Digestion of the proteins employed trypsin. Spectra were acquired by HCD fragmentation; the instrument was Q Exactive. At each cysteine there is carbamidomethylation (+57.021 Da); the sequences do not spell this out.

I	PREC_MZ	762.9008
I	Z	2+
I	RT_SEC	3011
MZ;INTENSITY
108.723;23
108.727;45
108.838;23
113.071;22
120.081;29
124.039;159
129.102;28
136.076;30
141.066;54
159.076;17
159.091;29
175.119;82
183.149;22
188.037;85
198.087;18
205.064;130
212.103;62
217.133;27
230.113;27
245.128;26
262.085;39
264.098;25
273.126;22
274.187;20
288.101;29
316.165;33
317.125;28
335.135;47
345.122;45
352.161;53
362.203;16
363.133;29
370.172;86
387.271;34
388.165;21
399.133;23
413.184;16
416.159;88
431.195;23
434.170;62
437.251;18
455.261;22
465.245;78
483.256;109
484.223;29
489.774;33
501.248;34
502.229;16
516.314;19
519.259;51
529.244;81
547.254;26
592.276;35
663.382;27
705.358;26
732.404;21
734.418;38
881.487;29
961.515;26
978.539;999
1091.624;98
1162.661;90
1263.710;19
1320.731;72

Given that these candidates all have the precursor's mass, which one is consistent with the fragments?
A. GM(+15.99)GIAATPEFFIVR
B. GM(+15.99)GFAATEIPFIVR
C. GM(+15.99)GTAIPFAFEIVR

C, sequence GM(+15.99)GTAIPFAFEIVR. b and y ions matched in the spectrum: 7 for A, 7 for B and 18 for C.

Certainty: 99%
Peak labels:
mz,ion
175.119,y1+
274.187,y2+
387.271,y3+
516.314,y4+
663.382,y5+
734.418,y6+
881.487,y7+
978.539,y8+
489.774,y8++
1091.624,y9+
1162.661,y10+
1263.710,y11+
1320.731,y12+
205.064,b2+
262.085,b3+
363.133,b4+
434.170,b5+
547.254,b6+
961.515,y8-NH3+
141.066,b2-CH4SO+
198.087,b3-CH4SO+
345.122,b4-H2O+
370.172,b5-CH4SO+
416.159,b5-H2O+
483.256,b6-CH4SO+
529.244,b6-H2O+
519.259,a6+
159.076,GT internal
212.103,GTA-H2O internal
217.133,PF-CO internal
230.113,GTA internal
245.128,PF internal
316.165,PFA internal
592.276,PFAFE internal
705.358,PFAFEI internal
120.081,imm(F)